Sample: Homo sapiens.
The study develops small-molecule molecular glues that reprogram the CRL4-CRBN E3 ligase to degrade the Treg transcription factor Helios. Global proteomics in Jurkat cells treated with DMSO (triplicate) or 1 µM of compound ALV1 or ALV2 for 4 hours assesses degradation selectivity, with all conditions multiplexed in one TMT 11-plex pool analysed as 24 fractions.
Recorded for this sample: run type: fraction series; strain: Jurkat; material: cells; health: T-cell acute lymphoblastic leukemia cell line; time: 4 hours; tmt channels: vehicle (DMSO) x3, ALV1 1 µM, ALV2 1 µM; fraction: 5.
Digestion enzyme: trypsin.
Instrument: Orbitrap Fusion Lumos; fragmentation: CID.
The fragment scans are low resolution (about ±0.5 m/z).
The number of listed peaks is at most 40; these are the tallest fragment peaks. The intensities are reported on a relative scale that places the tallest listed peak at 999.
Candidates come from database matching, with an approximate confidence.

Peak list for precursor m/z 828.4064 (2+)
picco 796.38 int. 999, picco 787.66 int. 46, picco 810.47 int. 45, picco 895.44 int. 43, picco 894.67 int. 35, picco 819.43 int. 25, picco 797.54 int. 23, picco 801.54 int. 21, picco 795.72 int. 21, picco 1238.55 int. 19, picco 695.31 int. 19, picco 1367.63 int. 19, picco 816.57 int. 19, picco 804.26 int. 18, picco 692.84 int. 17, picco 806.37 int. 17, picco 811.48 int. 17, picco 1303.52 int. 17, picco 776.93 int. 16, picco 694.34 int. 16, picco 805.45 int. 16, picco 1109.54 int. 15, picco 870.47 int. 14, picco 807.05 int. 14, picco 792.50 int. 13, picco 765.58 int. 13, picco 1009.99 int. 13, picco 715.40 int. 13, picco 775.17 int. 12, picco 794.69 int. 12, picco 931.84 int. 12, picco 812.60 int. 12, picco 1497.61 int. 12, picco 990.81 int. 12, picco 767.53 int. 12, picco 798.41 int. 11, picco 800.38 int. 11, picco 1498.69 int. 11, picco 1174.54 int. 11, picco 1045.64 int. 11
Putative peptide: [TMT6plex]-TGFQM[Oxidation]WLEENR
Confidence: fairly high
PTMs: a TMT 6/10/11-plex tag on the N-terminus and oxidation on M5 | Monoisotopic mass: 1654.7976 Da | Mass error: +0.4 ppm | Share of listed intensity explained: 5% | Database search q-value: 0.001 | From protein: WD repeat and HMG-box DNA-binding protein 1 (WDHD1, O75717) | Location: 1020-1030 | Organism: Homo sapiens | Precursor neutral mass: 1654.798 Da
Peak annotations: 810.47 = b_5; 811.48 = b_5 13C; 819.43 = parent-H2O 2+